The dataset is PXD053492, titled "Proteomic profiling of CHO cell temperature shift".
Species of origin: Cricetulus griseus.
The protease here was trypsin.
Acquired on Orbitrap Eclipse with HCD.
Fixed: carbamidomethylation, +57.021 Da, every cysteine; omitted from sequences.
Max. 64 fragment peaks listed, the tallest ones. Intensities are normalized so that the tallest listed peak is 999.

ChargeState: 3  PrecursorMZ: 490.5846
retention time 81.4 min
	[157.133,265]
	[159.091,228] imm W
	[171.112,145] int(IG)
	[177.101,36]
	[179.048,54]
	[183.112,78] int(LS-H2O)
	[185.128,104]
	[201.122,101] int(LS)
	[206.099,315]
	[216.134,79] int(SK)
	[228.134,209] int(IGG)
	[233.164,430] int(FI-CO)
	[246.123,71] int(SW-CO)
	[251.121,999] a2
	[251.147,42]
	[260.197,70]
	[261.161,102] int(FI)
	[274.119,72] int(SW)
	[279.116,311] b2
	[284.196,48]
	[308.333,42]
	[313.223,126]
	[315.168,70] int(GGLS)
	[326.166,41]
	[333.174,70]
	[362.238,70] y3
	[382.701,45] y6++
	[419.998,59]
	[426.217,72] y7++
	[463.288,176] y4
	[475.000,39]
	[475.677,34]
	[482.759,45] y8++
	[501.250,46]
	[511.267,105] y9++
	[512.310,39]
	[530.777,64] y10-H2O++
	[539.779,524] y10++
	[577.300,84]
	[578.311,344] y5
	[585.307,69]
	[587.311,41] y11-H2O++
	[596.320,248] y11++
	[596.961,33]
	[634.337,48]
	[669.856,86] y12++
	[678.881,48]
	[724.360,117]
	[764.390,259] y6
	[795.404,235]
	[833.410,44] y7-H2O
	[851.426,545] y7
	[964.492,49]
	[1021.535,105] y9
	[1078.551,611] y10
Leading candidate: MFIGGLSWDTSKK
Reliability: firm
Modifications: none
Stretches of unproven order: S11-K13